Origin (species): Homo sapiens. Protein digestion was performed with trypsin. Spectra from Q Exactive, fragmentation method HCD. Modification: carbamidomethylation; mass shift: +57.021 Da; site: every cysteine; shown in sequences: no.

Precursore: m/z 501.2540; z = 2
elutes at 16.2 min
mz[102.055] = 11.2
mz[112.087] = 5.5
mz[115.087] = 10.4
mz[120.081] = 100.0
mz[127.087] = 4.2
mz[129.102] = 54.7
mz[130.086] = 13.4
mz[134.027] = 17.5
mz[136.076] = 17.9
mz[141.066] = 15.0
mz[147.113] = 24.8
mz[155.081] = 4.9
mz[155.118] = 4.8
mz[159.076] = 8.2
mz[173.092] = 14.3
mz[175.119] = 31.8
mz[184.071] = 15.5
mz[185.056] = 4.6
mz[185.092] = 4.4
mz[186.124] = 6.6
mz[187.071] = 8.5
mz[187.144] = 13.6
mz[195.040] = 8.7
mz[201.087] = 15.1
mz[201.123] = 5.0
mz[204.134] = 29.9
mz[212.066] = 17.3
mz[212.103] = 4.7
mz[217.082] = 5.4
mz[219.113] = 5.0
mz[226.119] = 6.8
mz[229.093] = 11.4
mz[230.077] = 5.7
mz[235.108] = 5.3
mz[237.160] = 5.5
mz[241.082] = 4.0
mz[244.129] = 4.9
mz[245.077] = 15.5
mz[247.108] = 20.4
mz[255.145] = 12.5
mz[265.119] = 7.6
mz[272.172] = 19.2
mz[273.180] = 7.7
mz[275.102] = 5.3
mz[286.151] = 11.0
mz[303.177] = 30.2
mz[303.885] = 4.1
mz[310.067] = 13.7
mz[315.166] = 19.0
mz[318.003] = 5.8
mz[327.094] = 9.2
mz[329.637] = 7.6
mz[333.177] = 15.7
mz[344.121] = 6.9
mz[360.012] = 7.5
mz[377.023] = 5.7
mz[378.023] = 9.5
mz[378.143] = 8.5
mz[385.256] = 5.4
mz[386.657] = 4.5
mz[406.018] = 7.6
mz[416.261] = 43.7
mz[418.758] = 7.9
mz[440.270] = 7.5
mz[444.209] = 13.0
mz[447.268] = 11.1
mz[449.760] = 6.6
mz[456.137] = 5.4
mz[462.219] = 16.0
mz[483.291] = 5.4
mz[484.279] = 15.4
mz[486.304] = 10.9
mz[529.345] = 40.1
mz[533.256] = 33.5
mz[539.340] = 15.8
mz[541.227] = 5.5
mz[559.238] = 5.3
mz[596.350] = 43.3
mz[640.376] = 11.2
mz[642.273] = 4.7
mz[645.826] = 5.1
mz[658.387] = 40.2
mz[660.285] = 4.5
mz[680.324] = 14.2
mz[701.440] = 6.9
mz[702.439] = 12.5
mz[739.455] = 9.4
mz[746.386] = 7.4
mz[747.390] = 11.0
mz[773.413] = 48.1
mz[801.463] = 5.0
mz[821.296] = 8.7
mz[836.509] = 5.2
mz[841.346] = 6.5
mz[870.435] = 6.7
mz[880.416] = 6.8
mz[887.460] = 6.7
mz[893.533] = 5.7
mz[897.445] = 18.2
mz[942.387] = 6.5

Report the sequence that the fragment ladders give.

Neutral precursor mass: 1000.493 Da, from m/z 501.2540 at charge 2+.

y series, C-terminal end first, starting from the mass of water plus a proton (19.018):
y1 175.119: +156.101 = R
y2 303.177: +128.058 = Q
y3 416.261: +113.084 = L/I
y4 529.345: +113.084 = L/I
y5 658.387: +129.042 = E
y6 773.413: +115.026 = D
y7 887.460: +114.047 = N
What remains between the final y ion and the whole peptide (MH+)? 114.04 = N

b ladder, starting at 1.007 for a proton, read from the N-terminus:
b2 229.093: +228.086 = a gap, perhaps M + P, or N + N
b3 344.121: +115.028 = D

Match: NNDELIQR, calculated mass 1000.494 Da. Note that the steps do not separate L from I.

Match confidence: near certain, 99%
Peak annotations: 175.119 = y1; 303.177 = y2; 416.261 = y3; 529.345 = y4; 658.387 = y5; 773.413 = y6; 887.460 = y7; 229.093 = b2; 344.121 = b3; 286.151 = y2-NH3; 640.376 = y5-H2O; 870.435 = y7-NH3; 212.066 = b2-NH3; 327.094 = b3-NH3; 456.137 = b4-NH3; 484.279 = internal ELIQ; 102.055 = imm E; 112.087 = imm R-NH3